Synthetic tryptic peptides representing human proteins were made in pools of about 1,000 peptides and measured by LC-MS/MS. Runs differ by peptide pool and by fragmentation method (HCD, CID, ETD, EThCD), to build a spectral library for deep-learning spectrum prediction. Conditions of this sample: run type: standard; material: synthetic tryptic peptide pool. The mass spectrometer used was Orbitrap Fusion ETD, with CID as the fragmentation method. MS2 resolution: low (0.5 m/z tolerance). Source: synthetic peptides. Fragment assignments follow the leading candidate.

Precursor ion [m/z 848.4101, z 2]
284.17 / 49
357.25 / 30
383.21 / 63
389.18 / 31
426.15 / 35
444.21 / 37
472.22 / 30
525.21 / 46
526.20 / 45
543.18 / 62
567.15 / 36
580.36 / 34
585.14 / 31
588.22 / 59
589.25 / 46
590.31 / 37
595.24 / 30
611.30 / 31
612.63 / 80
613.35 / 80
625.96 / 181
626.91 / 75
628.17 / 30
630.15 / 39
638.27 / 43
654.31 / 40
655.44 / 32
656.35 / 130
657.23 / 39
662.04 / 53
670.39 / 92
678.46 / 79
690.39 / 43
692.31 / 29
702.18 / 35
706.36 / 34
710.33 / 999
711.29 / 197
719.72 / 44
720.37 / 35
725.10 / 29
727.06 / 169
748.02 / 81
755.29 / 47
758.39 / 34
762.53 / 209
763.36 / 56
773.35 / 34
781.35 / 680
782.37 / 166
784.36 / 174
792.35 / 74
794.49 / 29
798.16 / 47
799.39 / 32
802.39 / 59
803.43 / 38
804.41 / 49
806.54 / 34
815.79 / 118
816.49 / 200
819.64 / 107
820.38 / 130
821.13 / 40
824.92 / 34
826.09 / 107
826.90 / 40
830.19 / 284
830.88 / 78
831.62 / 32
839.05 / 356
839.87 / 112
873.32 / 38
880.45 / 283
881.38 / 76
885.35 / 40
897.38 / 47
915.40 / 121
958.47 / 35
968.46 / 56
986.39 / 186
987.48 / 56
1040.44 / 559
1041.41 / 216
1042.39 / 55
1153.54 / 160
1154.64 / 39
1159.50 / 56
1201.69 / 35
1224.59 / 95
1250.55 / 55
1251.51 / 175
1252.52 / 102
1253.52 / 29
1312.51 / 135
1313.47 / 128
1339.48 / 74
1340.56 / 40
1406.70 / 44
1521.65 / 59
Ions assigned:
357.25  b4
389.18  y3
444.21  a5
472.22  b5
525.21  b6-H2O
543.18  b6
595.24  y5-H2O
613.35  y5
638.27  b7-H2O
656.35  b7
657.23  b7 13C
670.39  y12²⁺
692.31  y6-H2O
710.33  y6
711.29  y6 13C
727.06  y13²⁺
781.35  y7
782.37  y7 13C
784.36  y14²⁺
820.38  y15²⁺
839.05  precursor-H2O²⁺
880.45  y8
881.38  y8 13C
897.38  b9-H2O
915.40  b9
958.47  a10
968.46  b10-H2O
986.39  b10
987.48  b10 13C
1040.44  y9
1041.41  y9 13C
1153.54  y10
1154.64  y10 13C
1224.59  y11
1406.70  b14
1521.65  b15
Candidate: GADIDALC[Carbamidomethyl]VAPSHVDR
Estimated probability: 99%
Alternatives: none in contention
PTMs: carbamidomethylation on C8; Mass error: +0.6 ppm; Intensity explained: 57%; Backbone bonds with an ion: 14 of 15; Neutral mass: 1694.806 Da; Stretches of unproven order: S12-H13